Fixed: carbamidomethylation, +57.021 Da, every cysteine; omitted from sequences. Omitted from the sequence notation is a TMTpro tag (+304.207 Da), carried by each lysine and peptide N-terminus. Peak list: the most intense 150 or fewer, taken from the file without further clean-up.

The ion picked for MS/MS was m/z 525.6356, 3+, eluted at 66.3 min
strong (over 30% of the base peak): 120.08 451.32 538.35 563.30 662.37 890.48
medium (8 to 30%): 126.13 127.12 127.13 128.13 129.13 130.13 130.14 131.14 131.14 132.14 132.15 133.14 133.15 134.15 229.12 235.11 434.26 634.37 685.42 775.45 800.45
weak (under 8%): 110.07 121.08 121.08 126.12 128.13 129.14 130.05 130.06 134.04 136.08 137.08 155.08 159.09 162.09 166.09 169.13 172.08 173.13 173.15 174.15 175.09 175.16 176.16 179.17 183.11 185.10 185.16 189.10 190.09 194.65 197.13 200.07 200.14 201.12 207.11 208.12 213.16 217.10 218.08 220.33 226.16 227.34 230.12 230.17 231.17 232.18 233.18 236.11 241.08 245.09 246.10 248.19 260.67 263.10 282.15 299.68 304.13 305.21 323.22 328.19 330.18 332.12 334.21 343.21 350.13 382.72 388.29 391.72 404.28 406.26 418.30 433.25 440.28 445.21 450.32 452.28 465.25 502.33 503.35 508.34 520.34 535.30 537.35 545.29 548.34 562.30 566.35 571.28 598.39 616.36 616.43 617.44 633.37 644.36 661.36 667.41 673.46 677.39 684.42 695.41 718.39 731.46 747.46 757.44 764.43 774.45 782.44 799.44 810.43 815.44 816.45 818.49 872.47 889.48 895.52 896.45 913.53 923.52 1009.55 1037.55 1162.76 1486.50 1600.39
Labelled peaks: 120.08 (F immonium) | 121.08 (F immonium iso1) | 126.12 (tag reporter) | 126.13 (tag reporter) | 127.12 (tag reporter) | 127.13 (tag reporter) | 128.13 (tag reporter) | 128.13 (tag reporter) | 129.13 (tag reporter) | 129.14 (tag reporter) | 130.13 (tag reporter) | 130.14 (tag reporter) | 131.14 (tag reporter) | 131.14 (tag reporter) | 132.14 (tag reporter) | 132.15 (tag reporter) | 133.14 (tag reporter) | 133.15 (tag reporter) | 134.15 (tag reporter) | 185.16 (internal-VI-CO) | 201.12 (internal-EV-CO) | 207.11 (internal-FS-CO) | 208.12 (internal-FS-CO iso1) | 213.16 (internal-VI) | 217.10 (internal-FS-H2O) | 226.16 (y1++) | 229.12 (internal-EV) | 230.12 (internal-EV iso1) | 235.11 (internal-FS) | 236.11 (internal-FS iso1) | 260.67 (y2-H2O++) | 263.10 (internal-DF) | 305.21 (intact tag) | 328.19 (internal-VID) | 332.12 (internal-DFS-H2O) | 334.21 (y3-H2O++) | 343.21 (y3++) | 350.13 (internal-DFS) | 391.72 (y4-H2O++) | 406.26 (a1) | 434.26 (b1) | 451.32 (y1) | 520.34 (y2-H2O) | 535.30 (a2) | 538.35 (y2) | 545.29 (b2-H2O) | 563.30 (b2) | 634.37 (a3) | 644.36 (b3-H2O) | 662.37 (b3) | 667.41 (y3-H2O) | 685.42 (y3) | 747.46 (a4) | 757.44 (b4-H2O) | 775.45 (b4) | 782.44 (y4-H2O) | 800.45 (y4) | 872.47 (b5-H2O) | 890.48 (b5) | 895.52 (y5-H2O) | 913.53 (y5) | 1009.55 (a6) | 1037.55 (b6)
Assignment: EEVIDFSK
How sure: firm
Mods: only the fixed ones; Formula: C59[13C]14H117N11[15N]4O22; Error: +0.1 ppm; Intensity explained: 93%; Bond coverage: 7 of 7

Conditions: The specimen is from Rattus norvegicus. Sample details: material: hippocampus; time: young adult (8 weeks old at start); tmt mix: ethanol gavage and water gavage rats; fraction: 20. Proteins were proteolysed with trypsin. Acquisition instrument: Q Exactive HF.